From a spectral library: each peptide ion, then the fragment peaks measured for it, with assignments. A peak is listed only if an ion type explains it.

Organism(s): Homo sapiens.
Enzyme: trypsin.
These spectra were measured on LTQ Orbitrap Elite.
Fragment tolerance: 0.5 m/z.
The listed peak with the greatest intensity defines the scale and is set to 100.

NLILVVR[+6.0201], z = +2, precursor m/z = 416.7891
200.1|31 (a2)
228.1|32 (b2)
280.2|5 (y2)
341.2|45 (b3)
379.3|15 (y3)
408.0|29 (prec-18^2)
454.3|9 (b4)
492.4|71 (y4)
553.4|4 (b5)
605.5|100 (y5)
606.4|8 (y5 isotope)
ID confidence: 0.99

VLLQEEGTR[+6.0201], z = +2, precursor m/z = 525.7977
181.1|3 (y1)
185.0|12 (a2)
213.0|18 (b2)
326.1|6 (b3)
339.1|9 (y3)
419.7|40 (y7^2)
516.5|100 (prec-18^2)
583.3|5 (b5)
597.3|22 (y5)
725.3|30 (y6)
838.4|53 (y7)
839.3|6 (y7 isotope)
951.5|2 (y8)
ID confidence: 0.99

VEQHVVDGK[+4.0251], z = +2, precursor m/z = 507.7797
190.0|6 (y2-18)
201.0|13 (a2)
208.1|46 (y2)
229.1|13 (b2)
323.1|16 (y3)
339.2|3 (b3-18)
357.1|5 (b3)
393.6|23 (y7^2)
422.2|21 (y4)
449.4|21 (y8-18^2)
458.4|20 (y8^2)
494.2|16 (b4)
498.8|100 (prec-18^2)
521.3|15 (y5)
593.3|23 (b5)
594.3|5 (b5 isotope)
640.4|4 (y6-18)
658.4|30 (y6)
659.4|8 (y6 isotope)
674.4|3 (b6-18)
692.4|17 (b6)
693.3|8 (b6 isotope)
768.3|5 (y7-18)
769.4|23 (y7-17)
786.4|26 (y7)
787.5|8 (y7 isotope)
807.4|93 (b7)
808.4|29 (b7 isotope)
864.5|4 (b8)
915.4|3 (y8)
ID confidence: 0.99

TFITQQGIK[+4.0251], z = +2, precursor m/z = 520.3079
221.0|44 (a2)
249.1|46 (b2)
321.2|5 (y3)
344.2|2 (b3-18)
362.2|10 (b3)
396.2|10 (y7^2)
449.3|6 (y4)
463.3|9 (b4)
511.2|86 (prec-18^2)
573.4|3 (b5-18)
577.4|12 (y5)
678.6|69 (y6)
774.4|4 (y7-17)
791.5|100 (y7)
792.5|15 (y7 isotope)
871.5|2 (b8-18)
872.5|2 (b8-17)
889.5|7 (b8)
890.5|2 (b8 isotope)
ID confidence: 0.99

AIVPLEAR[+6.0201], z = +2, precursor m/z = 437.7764
157.1|10 (a2)
185.0|21 (b2)
239.1|11 (y4-18^2 or y4-17^2)
284.1|37 (b3)
296.1|14 (y5^2)
345.6|29 (y6^2)
428.5|5 (prec-18^2)
591.3|100 (y5)
592.4|2 (y5 isotope)
690.4|25 (y6)
ID confidence: 0.99

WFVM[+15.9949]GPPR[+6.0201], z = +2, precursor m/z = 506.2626
181.1|6 (y1)
306.1|34 (a2)
334.1|34 (b2)
375.2|17 (y3)
432.3|34 (y4)
433.2|17 (b3)
497.1|17 (prec-18^2)
579.3|43 (y5)
580.3|21 (b4)
581.2|4 (b4 isotope)
637.3|14 (b5)
678.4|100 (y6)
679.3|14 (y6 isotope)
825.5|14 (y7)
826.6|3 (y7 isotope)
ID confidence: 0.99